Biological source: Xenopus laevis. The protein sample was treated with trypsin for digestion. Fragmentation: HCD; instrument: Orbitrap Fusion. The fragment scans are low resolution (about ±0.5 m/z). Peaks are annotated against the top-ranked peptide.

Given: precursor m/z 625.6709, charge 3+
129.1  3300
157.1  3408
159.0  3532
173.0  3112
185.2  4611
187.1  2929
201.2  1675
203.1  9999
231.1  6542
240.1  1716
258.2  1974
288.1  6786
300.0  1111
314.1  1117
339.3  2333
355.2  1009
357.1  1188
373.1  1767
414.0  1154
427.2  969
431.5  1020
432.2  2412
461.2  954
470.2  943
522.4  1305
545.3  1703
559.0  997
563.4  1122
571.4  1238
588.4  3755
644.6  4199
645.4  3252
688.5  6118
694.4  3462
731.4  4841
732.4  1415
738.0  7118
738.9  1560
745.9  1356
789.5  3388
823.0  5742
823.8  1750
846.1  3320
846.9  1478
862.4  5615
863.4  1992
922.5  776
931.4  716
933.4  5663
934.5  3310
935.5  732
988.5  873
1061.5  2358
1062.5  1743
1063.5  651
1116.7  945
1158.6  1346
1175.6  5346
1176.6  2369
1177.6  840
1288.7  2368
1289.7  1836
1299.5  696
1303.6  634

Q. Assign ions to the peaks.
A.
432.2: y3 +KER
545.3: y4 +I
731.4: y6 +SV
862.4: y7 +M
933.4: y8 +A
1061.5: y9 +Q
1175.6: y10 +N
588.4: y10++
1288.7: y11 +L
694.4: y12++ +V
738.0: y13++ +S
823.0: y15++ +GL
231.1: b2 +TE
288.1: b3 +G
201.2: b4++ +L
157.1: y1-H2O
522.4: y9-H2O++
1158.6: y10-NH3
470.2: b5-H2O
203.1: a2
644.6: y11++ or y5
732.4: y6 13C
863.4: y7 13C
934.5: y8 13C
1062.5: y9 13C
1176.6: y10 13C
1289.7: y11 13C

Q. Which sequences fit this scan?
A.
1) TEGLSVLNQAMSVIKER 99%

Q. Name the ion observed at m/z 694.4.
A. The peak at m/z 694.4 is y12++: the last 12 residues (VLNQAMSVIKER), charge 2+.

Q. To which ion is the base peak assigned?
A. m/z 203.1, ion a2, the first 2 residues (TE), charge 1+, minus CO.

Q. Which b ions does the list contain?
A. b2, b3 and b4.